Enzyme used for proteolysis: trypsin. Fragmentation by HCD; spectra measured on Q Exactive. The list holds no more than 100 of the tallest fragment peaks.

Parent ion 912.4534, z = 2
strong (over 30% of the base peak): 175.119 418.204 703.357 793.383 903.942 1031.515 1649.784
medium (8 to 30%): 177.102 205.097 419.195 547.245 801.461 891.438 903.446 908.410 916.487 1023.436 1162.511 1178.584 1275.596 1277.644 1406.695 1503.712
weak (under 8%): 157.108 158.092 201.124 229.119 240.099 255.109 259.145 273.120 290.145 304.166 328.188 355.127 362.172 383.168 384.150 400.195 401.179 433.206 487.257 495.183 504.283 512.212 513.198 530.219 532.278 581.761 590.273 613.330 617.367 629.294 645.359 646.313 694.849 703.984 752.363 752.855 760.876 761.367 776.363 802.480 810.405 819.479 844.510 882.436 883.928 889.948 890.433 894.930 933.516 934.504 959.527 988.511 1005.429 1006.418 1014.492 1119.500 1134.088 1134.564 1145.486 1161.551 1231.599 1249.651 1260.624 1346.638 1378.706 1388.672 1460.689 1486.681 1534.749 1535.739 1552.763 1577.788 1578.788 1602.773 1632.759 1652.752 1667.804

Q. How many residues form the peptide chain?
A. 15 residues in total.

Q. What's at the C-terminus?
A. R (arginine).

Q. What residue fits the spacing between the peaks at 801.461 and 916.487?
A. Measured gap 115.026 versus residue mass 115.027: a match to aspartate (D).

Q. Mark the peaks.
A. 175.119 y1 +R, 290.145 y2 +D, 418.204 y3 +Q, 547.245 y4 +E, 646.313 y5 +V, 793.383 y6 +F, 908.410 y7 +D, 1023.436 y8 +D, 590.273 y9 2+ +R, 703.357 y11 2+ +LL, 760.876 y12 2+ +D, 810.405 y13 2+ +V, 205.097 b2 +GF, 304.166 b3 +V, 419.195 b4 +D, 532.278 b5 +L, 645.359 b6 +L, 801.461 b7 +R, 916.487 b8 +D, 1031.515 b9 +D, 1178.584 b10 +F, 1277.644 b11 +V, 1406.695 b12 +E, 1534.749 b13 +Q, 1649.784 b14 +D, 157.108 y1-H2O, 158.092 y1-NH3, 273.120 y2-NH3, 400.195 y3-H2O, 530.219 y4-NH3, 629.294 y5-NH3, 776.363 y6-NH3, 1005.429 y8-H2O, 1006.418 y8-NH3, 1162.511 y9-NH3, 581.761 y9-NH3 2+, 1275.596 y10-NH3, 1503.712 y12-NH3, 752.363 y12-NH3 2+, 1602.773 y13-NH3, 401.179 b4-H2O, 1014.492 b9-NH3, 1161.551 b10-NH3, 1260.624 b11-NH3, 1388.672 b12-H2O, 694.849 b12-H2O 2+, 1632.759 b14-NH3, 177.102 a2, 504.283 a5, 617.367 a6, 1249.651 a11, 1378.706 a12, 903.446 prec-H2O 2+, 903.942 prec-NH3 2+, 201.124 internal DL-CO, 229.119 internal DL, 328.188 internal VDL, 362.172 internal FVD, 1535.739 b13 isotope

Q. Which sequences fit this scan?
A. GFVDLLRDDFVEQDR
Est. probability: 0.99
Alternatives: none close

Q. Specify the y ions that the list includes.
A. y1, y2, y3, y4, y5, y6, y7, y8, y9, y11, y12 and y13.

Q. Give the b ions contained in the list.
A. b2, b3, b4, b5, b6, b7, b8, b9, b10, b11, b12, b13 and b14.